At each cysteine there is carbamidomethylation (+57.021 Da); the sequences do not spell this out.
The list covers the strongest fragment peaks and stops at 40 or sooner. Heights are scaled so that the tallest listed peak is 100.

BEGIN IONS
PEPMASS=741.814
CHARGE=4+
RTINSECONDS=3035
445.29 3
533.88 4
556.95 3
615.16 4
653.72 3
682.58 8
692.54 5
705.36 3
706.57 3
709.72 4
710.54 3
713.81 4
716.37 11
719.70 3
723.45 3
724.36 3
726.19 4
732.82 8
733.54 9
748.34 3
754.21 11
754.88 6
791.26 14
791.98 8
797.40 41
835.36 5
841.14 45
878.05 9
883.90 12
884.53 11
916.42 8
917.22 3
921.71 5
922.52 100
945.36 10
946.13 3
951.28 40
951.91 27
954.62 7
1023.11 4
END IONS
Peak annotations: 445.29 is b4+; 682.58 is y18+++; 705.36 is b6+; 716.37 is y19+++; 754.21 is y20+++; 797.40 is y21+++; 841.14 is b15++; 878.05 is y23-H2O+++ or y23-NH3+++; 883.90 is y23+++; 884.53 is y7+; 951.28 is y25+++; 1023.11 is y18++
What it could be:
- ISDEMENTSDEDSKVTAPMTDKDM[+15.9949]MK 0.35
- ISDEMENTSDEDSKVTAPMTDKDMM[+15.9949]K 0.35
- ISDEMENTSDEDSKVTAPM[+15.9949]TDKDMMK 0.25

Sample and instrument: The sample was prepared from Borreliella burgdorferi. Cell lysate separated on 10-40% glycerol gradient into 20 fractions; filter-aided SDS/urea digestion with trypsin, C18 desalting; nanoAcquity BEH C18 nanoLC, LTQ Orbitrap Velos, top-10 data-dependent CID, label-free. Sample conditions: run type: fraction series; strain: B31-5A4; material: cell lysate; medium: BSK-II medium; extract: glycerol gradient 10-40% fraction; fraction: fraction 1. enzyme=trypsin. Spectra from LTQ Orbitrap Velos, fragmentation method CID. MS2 resolution: low (0.5 m/z tolerance).